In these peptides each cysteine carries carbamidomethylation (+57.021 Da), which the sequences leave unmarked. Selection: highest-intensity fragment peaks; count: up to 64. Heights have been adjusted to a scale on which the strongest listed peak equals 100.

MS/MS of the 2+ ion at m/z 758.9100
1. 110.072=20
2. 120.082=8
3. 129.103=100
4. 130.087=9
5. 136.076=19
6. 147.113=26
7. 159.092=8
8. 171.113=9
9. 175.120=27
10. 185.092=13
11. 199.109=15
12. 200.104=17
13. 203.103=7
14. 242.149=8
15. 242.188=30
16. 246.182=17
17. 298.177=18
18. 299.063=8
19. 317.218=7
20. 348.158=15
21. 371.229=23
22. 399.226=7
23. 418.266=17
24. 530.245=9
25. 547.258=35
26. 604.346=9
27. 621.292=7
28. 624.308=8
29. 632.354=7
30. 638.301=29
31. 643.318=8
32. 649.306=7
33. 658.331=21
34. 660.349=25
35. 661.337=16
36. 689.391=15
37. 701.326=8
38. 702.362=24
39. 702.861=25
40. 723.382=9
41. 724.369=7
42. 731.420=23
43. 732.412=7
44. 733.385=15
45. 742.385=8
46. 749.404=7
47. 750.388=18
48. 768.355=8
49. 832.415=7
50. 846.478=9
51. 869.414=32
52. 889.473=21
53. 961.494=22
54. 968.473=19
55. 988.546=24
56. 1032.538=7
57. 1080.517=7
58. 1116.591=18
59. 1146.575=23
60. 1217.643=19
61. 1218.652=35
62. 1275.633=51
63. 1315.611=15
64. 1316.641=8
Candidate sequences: {"LKENADLEWTAVK": "highly likely"}
Modified residues: none; Formula: C68H109N17O22; Theoretical neutral mass: 1515.7933 Da; Cleavages seen: 12 of 12; Neutral mass: 1515.805 Da
Matched peaks: 147.11 is y1; 246.18 is y2; 317.22 is y3; 418.27 is y4; 604.35 is y5; 733.39 is y6; 846.48 is y7; 961.49 is y8; 1032.54 is y9; 1146.58 is y10; 1275.63 is y11; 702.36 is y12^2; 242.19 is b2; 371.23 is b3; 129.10 is y1-H2O; 130.09 is y1-NH3; 750.39 is prec-NH3^2; 159.09 is immonium W; 702.86 is y12^2 iso1

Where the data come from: Sample origin: Homo sapiens. For digestion, trypsin was used. Which fragmentation method? HCD.